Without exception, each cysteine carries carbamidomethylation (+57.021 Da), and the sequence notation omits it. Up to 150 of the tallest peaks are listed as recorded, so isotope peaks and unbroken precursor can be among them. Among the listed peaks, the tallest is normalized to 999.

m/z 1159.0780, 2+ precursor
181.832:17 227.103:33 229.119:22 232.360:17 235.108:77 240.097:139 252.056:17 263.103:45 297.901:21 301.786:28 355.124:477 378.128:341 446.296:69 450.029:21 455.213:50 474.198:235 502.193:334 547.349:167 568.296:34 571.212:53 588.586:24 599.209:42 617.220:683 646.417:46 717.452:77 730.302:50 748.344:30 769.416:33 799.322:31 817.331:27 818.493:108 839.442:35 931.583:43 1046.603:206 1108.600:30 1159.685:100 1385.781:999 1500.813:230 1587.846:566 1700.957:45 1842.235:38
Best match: (-17.03)-QQDFDISDPEIDITAVTSVLK
Estimated probability: 0.99
Competing matches: none
Molecular formula: C102H161N23O38
Theoretical neutral mass: 2316.1373 Da
Intensity explained: 91%
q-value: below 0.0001
Protein's organism: Sordaria macrospora
Precursor neutral mass: 2316.141 Da
Order taken from the database: Q1-Q2, P9-I11, S18-K21
Annotation:
int(PE) 227.103
int(DI) 229.119
int(DF-CO) 235.108
b2 240.097
int(DF) 263.103
b3 355.124
int(DFD) 378.128
y4 446.296
int(DPEI) 455.213
a4 474.198
b4 502.193
y5 547.349
int(PEIDI) 568.296
b5-H2O 599.209
b5 617.220
y6 646.417
y7 717.452
b6 730.302
b7-H2O 799.322
b7 817.331
y8 818.493
y9 931.583
y10 1046.603
y13 1385.781
y14 1500.813
y15 1587.846

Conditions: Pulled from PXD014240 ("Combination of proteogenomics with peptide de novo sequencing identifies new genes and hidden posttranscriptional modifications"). Biological source: Sordaria macrospora. enzyme=trypsin.